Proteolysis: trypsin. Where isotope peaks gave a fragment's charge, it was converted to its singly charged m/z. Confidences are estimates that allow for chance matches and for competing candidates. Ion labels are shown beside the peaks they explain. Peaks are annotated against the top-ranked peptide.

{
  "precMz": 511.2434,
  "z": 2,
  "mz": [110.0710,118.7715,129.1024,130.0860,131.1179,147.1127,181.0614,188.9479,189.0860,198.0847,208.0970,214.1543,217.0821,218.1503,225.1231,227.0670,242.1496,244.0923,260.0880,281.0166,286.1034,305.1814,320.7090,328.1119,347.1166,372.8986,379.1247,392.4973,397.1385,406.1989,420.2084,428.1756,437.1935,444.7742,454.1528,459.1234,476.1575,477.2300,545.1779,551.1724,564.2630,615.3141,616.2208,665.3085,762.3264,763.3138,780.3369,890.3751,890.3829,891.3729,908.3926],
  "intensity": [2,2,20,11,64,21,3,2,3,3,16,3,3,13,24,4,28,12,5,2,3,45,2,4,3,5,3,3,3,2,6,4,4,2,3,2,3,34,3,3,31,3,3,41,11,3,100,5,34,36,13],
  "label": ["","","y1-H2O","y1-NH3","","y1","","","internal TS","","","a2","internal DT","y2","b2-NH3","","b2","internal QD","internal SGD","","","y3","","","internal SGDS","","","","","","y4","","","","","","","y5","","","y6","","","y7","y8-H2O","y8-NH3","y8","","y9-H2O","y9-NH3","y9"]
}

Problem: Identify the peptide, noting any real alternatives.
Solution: IQDTSGDSAK - 99%